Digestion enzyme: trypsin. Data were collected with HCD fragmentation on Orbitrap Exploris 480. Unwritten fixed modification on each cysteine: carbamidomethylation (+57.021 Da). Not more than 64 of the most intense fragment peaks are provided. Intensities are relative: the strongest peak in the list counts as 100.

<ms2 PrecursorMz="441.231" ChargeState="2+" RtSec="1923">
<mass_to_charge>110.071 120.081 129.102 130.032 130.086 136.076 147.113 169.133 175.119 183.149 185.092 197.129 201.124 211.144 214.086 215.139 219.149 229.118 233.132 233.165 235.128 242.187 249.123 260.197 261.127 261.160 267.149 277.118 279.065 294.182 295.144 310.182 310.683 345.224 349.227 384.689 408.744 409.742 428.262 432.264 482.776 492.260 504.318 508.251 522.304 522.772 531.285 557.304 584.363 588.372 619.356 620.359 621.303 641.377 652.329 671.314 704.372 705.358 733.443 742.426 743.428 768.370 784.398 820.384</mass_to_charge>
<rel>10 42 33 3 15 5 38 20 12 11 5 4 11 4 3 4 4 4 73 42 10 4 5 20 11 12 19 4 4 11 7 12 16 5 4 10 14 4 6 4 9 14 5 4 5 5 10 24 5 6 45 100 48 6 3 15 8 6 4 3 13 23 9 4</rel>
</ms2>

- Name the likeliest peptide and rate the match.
  LFEM[Oxidation]LGR
Chance of being right: 0.99
Close rivals: none

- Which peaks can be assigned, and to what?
  immonium F: 120.08
y1+: 175.12
a2+: 233.17
b2+: 261.16
y3+: 345.22
y6++: 384.69
y4-CH4SO+: 428.26
y4+: 492.26
y5-CH4SO+: 557.30
y5+: 621.30
y6-CH4SO+: 704.37
y6+: 768.37

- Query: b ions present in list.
  b2.

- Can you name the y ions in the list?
  y1, y3, y4, y5 and y6.

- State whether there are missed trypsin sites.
  Missed cleavages: none.

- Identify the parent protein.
  Actin nucleation-promoting factor WAS (WAS, P42768), residues 35 to 41.